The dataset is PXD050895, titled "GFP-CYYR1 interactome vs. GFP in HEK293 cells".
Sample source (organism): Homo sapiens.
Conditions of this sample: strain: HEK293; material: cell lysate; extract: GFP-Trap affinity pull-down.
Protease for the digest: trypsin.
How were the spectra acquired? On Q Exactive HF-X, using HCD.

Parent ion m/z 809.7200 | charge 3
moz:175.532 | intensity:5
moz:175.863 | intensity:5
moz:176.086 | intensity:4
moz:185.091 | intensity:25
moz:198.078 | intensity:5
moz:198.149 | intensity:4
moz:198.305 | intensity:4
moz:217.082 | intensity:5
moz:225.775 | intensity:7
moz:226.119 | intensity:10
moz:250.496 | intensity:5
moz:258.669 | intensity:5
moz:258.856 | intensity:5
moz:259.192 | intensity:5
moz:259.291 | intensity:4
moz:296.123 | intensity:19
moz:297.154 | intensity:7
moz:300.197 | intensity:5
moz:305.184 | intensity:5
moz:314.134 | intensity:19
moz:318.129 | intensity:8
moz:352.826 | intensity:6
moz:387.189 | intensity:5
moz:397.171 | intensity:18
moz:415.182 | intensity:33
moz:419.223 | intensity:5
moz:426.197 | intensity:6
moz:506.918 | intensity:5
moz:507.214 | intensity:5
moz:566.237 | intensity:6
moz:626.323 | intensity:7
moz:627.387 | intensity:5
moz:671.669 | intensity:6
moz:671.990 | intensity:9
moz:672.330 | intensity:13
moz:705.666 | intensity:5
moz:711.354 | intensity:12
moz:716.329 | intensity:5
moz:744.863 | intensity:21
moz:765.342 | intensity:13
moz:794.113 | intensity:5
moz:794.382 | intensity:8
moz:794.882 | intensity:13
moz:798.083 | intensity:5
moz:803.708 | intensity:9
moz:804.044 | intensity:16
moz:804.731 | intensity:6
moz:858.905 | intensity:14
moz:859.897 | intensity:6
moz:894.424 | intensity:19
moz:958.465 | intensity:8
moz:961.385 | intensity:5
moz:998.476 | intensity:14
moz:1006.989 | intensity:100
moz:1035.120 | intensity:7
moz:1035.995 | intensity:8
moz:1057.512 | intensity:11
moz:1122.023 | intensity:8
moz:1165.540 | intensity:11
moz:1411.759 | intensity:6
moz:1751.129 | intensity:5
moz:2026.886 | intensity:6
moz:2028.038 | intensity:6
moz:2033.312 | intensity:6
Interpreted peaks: 185.091 = b2, 217.082 = internal-SE, 226.119 = internal-PQ, 296.123 = b3-H2O, 297.154 = internal-PQA, 305.184 = y3, 314.134 = b3, 318.129 = internal-SET, 387.189 = a4, 397.171 = b4-H2O, 415.182 = b4, 426.197 = internal-PQAE, 744.863 = y15++, 794.382 = y16++, 794.882 = y16++ isotope, 803.708 = parent-H2O+++, 804.044 = parent-NH3+++, 858.905 = y17++, 894.424 = y18++, 958.465 = y19++, 998.476 = y20-NH3++, 1006.989 = y20++, 1057.512 = y21++, 1122.023 = y22++, 1165.540 = y23++
Peptide: PSETPQAEVGPTGCPHRSGPHSAK, 90%
Theoretical neutral mass: 2426.1397 Da
Precursor error: -0.6 ppm
Backbone bonds with an ion: 10 of 23
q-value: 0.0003
Source protein: Cystathionine beta-synthase (CBS, P35520)
Location: 2-25
Organism: Homo sapiens
Precursor neutral mass: 2426.138 Da
Order not shown by the fragments: G10-H21, S22-K24